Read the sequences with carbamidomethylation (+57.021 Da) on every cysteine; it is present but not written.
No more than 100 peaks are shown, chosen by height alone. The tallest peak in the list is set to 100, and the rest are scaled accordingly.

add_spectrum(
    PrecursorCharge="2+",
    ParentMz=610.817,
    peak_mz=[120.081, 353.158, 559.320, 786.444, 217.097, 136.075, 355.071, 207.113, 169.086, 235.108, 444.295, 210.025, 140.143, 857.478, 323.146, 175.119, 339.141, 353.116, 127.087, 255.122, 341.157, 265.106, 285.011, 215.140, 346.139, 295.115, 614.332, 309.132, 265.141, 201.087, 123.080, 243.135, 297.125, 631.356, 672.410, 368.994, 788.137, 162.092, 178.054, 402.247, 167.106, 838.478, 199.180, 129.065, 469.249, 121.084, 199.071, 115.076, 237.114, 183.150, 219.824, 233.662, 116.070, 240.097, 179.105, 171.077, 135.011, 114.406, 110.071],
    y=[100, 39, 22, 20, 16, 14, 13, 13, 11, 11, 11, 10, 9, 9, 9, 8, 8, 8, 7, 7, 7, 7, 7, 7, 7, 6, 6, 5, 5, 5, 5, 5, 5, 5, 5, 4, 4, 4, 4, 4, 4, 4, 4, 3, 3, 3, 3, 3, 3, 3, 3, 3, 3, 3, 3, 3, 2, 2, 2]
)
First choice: FSEANLDAVVR
Assignment confidence: firm, 99%
Molecular formula: C53H85N15O18; Explained intensity: 45%; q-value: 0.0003; Taxon: Synechococcus elongatus; Measured neutral mass: 1219.619 Da; Stretches of unproven order: F1-S2, A8-V10
Interpreted peaks: {"120.08": "Imm-F", "121.08": "Imm-F iso1", "175.12": "y1", "201.09": "int. EA", "207.11": "a2", "217.10": "b2-H2O", "235.11": "b2", "346.14": "b3-H2O", "444.30": "y4", "559.32": "y5", "672.41": "y6", "786.44": "y7", "857.48": "y8"}

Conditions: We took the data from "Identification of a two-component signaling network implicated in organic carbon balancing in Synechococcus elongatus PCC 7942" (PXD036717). This one is from Synechococcus elongatus PCC 7942 = FACHB-805. Sample details: strain: PCC 7942; material: cells; genotype: sucrose export strain (CscB-SPS); extract: streptavidin-enriched biotinylated proteins; comparison: RpaA-APEX2 bait versus parent strain without fusion. The proteins had been digested by trypsin. Instrument of acquisition: Q Exactive. The software merged each recognised isotope cluster into one peak at charge 1.